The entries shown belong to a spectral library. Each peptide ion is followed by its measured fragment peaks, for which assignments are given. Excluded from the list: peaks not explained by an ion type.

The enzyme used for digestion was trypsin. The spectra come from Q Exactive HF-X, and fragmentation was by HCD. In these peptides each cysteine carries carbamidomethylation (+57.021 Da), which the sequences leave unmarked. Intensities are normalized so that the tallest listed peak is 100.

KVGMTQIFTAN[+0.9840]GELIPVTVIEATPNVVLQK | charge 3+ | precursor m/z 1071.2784
129.1043 28 y1-H2O
130.0880 6 y1-NH3
147.1149 10 y1
169.1359 28 int(PV-CO)
197.1313 27 int(PV)
201.1263 9 int(VT)
212.1062 6 int(PN)
242.1534 12 int(QI)
243.1372 7 int(EL)
258.1480 9 y2-NH3
275.1755 10 y2
280.1695 69 int(PVT-H2O)
298.1802 43 int(PVT)
302.1025 8 int(N[+0.9840]GE)
311.1758 10 int(PNV)
388.2614 32 y3
397.2507 43 int(PVTV)
410.2441 8 int(PNVV)
487.3302 23 y4
510.3362 26 int(PVTVI)
523.3329 6 int(PNVVL)
625.3212 7 b12(2+)
639.3813 22 int(PVTVIE)
645.3483 8 b6
680.8453 8 b13-H2O(2+)
689.8472 34 b13(2+)
737.3819 9 b14-H2O(2+)
746.3903 22 b14(2+)
758.4352 23 b7
795.4766 11 y15-H2O(2+)
797.4994 100 y7
802.9312 9 b15(2+)
804.4852 19 y15(2+)
898.5477 67 y8
905.5062 17 b8
969.5870 66 y9
1006.5444 9 b9
1077.5924 13 b10
1080.6163 9 y10-H2O
1098.6313 68 y10
1192.6122 10 b11
1211.7167 73 y11
1310.7882 18 y12
1378.6865 25 b13
1411.8324 17 y13
1491.7748 28 b14
1604.8586 88 b15
1607.9524 64 y15
Probability correct: 0.98